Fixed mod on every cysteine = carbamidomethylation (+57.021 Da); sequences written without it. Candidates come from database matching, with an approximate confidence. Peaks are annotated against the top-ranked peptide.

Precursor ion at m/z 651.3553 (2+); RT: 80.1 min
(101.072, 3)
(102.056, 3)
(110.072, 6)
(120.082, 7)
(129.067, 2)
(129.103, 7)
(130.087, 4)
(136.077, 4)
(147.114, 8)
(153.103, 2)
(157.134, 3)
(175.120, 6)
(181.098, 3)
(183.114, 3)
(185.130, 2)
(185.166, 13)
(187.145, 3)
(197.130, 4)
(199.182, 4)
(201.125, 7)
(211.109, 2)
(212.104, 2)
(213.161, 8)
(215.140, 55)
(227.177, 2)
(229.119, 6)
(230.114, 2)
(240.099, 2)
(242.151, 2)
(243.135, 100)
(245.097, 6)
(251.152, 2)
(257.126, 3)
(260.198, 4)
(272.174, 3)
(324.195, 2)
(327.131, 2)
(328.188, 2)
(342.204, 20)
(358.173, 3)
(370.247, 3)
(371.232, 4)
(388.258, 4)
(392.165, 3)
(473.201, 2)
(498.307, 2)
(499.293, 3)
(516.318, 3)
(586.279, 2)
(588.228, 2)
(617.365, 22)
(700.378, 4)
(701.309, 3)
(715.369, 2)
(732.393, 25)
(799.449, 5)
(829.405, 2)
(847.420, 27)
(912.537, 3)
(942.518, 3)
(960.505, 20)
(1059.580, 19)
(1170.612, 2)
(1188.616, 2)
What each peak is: {"147.114": "y1 +K", "260.198": "y2 +L", "388.258": "y3 +Q", "516.318": "y4 +Q", "617.365": "y5 +T", "732.393": "y6 +N[+0.9840]", "847.420": "y7 +D", "960.505": "y8 +L", "1059.580": "y9 +V", "1188.616": "y10 +E", "243.135": "b2 +IE", "342.204": "b3 +V", "129.103": "y1-H2O", "130.087": "y1-NH3", "370.247": "y3-H2O", "371.232": "y3-NH3", "498.307": "y4-H2O", "499.293": "y4-NH3", "715.369": "y6-NH3", "829.405": "y7-H2O", "1170.612": "y10-H2O", "324.195": "b3-H2O", "215.140": "a2", "185.166": "VL-CO internal", "201.125": "EV-CO internal", "211.109": "EV-H2O internal", "212.104": "TQ-H2O internal", "213.161": "VL internal", "229.119": "EV internal", "230.114": "TQ internal", "242.151": "QL internal", "257.126": "QQ internal", "328.188": "VLD internal", "358.173": "TQQ internal", "473.201": "N[+0.9840]TQQ internal", "101.072": "immonium Q", "102.056": "immonium E"}
Possible identities:
#1 IEVLDN[+0.9840]TQQLK	99%
Mods: deamidation on N6; Elemental formula: C56H96N14O21; Theoretical neutral mass: 1300.6874 Da; Mass error: +6.6 ppm; From protein: Phenylalanine-4-hydroxylase (PAH, P00439); Organism: Homo sapiens; Order taken from the database: none

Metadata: The sample was prepared from Homo sapiens. Sample details: method: Q Exactive, LC-MS/MS. The protease used was trypsin. Acquired with HCD fragmentation.